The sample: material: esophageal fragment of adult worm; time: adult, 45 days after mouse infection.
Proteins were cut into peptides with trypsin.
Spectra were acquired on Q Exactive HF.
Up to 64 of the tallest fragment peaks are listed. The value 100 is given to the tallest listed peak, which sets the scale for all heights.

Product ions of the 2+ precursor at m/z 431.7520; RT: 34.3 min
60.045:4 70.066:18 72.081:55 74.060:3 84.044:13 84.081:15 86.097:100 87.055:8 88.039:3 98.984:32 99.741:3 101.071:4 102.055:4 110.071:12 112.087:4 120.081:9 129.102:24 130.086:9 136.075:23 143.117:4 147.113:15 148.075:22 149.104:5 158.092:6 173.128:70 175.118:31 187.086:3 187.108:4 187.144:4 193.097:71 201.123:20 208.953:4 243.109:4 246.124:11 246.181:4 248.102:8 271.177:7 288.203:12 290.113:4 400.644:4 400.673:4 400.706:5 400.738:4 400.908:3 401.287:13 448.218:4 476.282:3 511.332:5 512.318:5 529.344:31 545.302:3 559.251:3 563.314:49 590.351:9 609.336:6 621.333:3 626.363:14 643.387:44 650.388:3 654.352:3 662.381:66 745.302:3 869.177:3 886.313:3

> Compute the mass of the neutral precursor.
861.489 Da. Working: subtract the proton mass 1.00728 from the m/z, then multiply by 2.

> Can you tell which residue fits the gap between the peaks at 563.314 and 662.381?
The residue mass of valine (V) is 99.068, which matches the gap of 99.067.

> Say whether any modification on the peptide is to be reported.
Nope.

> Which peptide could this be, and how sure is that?
- SIVSSTLR - near certain

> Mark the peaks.
60.045 (a(1)) | 72.081 (V immonium) | 74.060 (T immonium) | 86.097 (L/I immonium) | 112.087 (R-NH3 immonium) | 158.092 (y(1)-NH3) | 173.128 (a(2)) | 175.118 (y(1)) | 187.108 (VS internal) | 201.123 (b(2)) | 271.177 (y(2)-NH3) | 288.203 (y(2)) | 476.282 (y(4)) | 545.302 (y(5)-H2O) | 563.314 (y(5)) | 662.381 (y(6))

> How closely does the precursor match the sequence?
Compared with the calculated m/z (431.7533), the error amounts to -2.9 ppm.

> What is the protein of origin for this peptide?
Ubiquitin carboxyl-terminal hydrolase 39 (G4VNY2), residues 310 to 317.

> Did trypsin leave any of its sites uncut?
Missed cleavages: none.